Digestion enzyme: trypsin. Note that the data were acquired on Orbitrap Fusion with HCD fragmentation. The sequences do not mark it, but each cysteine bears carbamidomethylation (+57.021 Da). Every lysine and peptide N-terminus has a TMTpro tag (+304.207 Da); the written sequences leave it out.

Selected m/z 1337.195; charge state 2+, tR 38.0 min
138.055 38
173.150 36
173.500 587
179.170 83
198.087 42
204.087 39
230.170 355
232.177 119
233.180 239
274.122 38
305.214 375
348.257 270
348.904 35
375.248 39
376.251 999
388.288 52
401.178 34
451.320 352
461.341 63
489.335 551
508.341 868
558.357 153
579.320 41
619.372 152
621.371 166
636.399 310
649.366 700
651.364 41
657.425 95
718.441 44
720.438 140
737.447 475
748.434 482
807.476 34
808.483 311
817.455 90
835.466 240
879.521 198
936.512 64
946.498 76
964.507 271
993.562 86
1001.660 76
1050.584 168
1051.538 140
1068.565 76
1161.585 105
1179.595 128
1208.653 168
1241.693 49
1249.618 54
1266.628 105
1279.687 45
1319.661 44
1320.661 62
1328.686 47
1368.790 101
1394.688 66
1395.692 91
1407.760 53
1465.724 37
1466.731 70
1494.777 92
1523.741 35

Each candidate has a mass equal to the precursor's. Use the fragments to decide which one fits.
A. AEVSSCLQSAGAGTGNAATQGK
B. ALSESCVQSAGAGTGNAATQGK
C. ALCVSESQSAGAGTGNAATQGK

Chosen: C (ALCVSESQSAGAGTGNAATQGK).

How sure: confident
Annotation: 274.122 is int LC | 305.214 is tag ion | 348.257 is a1 | 376.251 is b1 | 451.320 is y1 | 461.341 is a2 | 489.335 is b2 | 508.341 is y2 | 619.372 is y3-NH3 | 621.371 is a3 | 636.399 is y3 | 649.366 is b3 | 720.438 is a4 | 737.447 is y4 | 748.434 is b4 | 807.476 is a5 | 808.483 is y5 | 817.455 is b5-H2O | 835.466 is b5 | 879.521 is y6 | 936.512 is a6 | 946.498 is b6-H2O | 964.507 is b6 | 993.562 is y7 | 1050.584 is y8 | 1051.538 is b7 | 1161.585 is b8-H2O | 1179.595 is b8 | 1208.653 is y10 | 1266.628 is b9 | 1279.687 is y11 | 1319.661 is b10-H2O | 1320.661 is b10-H2O isotope | 1328.686 is precursor-NH3 2+ | 1394.688 is b11 | 1395.692 is b11 isotope | 1407.760 is y13 | 1465.724 is b12 | 1494.777 is y14